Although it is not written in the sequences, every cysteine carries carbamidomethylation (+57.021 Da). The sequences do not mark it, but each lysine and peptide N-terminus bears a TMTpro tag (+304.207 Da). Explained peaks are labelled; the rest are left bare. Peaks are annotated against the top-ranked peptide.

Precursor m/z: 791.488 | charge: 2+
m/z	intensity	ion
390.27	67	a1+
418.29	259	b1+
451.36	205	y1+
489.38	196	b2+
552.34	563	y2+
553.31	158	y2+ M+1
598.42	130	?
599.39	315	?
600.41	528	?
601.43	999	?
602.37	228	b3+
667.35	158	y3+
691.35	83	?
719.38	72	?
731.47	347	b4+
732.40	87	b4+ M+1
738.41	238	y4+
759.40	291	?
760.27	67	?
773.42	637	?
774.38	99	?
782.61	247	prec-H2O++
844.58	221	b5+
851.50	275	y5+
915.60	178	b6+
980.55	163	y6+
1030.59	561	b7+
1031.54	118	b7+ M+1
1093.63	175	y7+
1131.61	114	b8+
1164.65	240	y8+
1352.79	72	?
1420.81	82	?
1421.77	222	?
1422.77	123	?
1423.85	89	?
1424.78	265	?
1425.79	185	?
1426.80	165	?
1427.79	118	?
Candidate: LALELADTK
Certainty: very high, 99%
Also possible: none found
Chemical formula: C59[13C]14H126N12[15N]4O21; Explained intensity: 51%; Backbone bonds with an ion: 8 of 8; Source protein: Progesterone-induced-blocking factor 1 (PIBF1, Q8WXW3); Species: Homo sapiens; Residues the ladder does not order: none

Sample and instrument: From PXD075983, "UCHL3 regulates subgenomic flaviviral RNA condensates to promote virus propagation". This sample is of Homo sapiens origin. The sample: strain: HEK293; material: streptavidin pulldown of cell lysate; extract: biotinylated proteins (BASU proximity labelling, streptavidin enrichment); mixed conditions: ZIKV sfRNA-BoxB or control RNA motif, Zika virus or mock infection. Proteolysis was carried out with trypsin. Recorded with CID fragmentation (instrument: Q Exactive HF). MS2 resolution: low (0.5 m/z tolerance).